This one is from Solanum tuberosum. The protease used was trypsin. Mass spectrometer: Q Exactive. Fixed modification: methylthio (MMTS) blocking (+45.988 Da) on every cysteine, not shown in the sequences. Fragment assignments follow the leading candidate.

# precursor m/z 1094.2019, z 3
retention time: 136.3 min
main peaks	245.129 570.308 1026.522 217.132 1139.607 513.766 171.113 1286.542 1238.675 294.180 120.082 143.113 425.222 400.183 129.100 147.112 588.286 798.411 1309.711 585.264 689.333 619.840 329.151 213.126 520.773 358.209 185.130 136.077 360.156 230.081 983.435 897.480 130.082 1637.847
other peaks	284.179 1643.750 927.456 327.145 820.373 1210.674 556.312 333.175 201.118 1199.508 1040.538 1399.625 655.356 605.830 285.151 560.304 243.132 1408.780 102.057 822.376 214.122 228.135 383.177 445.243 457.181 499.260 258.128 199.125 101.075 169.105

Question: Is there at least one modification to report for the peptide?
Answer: Nope.

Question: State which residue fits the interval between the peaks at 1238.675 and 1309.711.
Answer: Difference 71.036, in line with alanine (A) (residue mass 71.037).

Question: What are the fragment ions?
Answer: int PF 245.129, b10++ 570.308, b9 1026.522, int PF-CO 217.132, b10 1139.607, b9++ 513.766, b2 171.113, y10 1286.542, b11 1238.675, y2 294.180, imm F 120.082, y3 425.222, int AVND 400.183, y1 147.112, y4 588.286, b7 798.411, b12 1309.711, y5 689.333, b11++ 619.840, int PFI 358.209, int AL 185.130, imm Y 136.077, int DPF 360.156, y7 983.435, b8 897.480, b15 1637.847, y13 1643.750, y6 820.373, a11 1210.674, y9 1199.508, y11 1399.625, b12++ 655.356, int EL 243.132, b13 1408.780, imm E 102.057, y13++ 822.376, int PFIS 445.243

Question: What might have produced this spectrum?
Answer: VALQRDDVELVAVNDPFISTDYMTYMFK
Confidence: 0.99

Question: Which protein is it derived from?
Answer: Glyceraldehyde-3-phosphate dehydrogenase (A0AAU6W8H0), residues 23 to 50 (not unique: other genes encoding it, 3).